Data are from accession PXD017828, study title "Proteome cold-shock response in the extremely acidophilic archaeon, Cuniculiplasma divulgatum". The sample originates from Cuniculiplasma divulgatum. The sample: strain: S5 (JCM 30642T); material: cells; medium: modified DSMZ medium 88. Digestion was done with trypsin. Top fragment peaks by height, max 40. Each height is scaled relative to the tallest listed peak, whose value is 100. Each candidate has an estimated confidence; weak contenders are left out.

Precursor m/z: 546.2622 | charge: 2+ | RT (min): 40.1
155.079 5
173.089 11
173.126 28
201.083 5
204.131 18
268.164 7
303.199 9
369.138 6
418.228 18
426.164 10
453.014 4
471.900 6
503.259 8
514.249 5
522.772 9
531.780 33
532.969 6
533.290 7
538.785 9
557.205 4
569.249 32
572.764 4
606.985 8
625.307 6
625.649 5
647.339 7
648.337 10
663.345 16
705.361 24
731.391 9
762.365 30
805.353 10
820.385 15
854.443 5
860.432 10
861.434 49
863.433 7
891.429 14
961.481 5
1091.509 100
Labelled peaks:
* 204.131 = y2 +GK
* 303.199 = y3 +V
* 418.228 = y4 +D
* 648.337 = y6 +MV
* 705.361 = y7 +G
* 820.385 = y8 +D
* 891.429 = y9 +A
* 201.083 = b2 +EA
* 369.138 = b4-18
* 426.164 = b5-18
* 557.205 = b6-18
* 173.089 = a2
Candidates, best first:
1) EAADGMVDVGK (confidence 90%)
Formula: C44H74N12O18S; Calculated monoisotopic mass: 1090.4965 Da; Backbone bonds with an ion: 7 of 10; Source protein: Uncharacterized protein (CPM_0624, A0A1N5TQ05); Residues: 37-47; Species: Cuniculiplasma divulgatum; Precursor neutral mass: 1090.510 Da; Order not fixed by the main ion series: E1-A2, M6-V7, G10-K11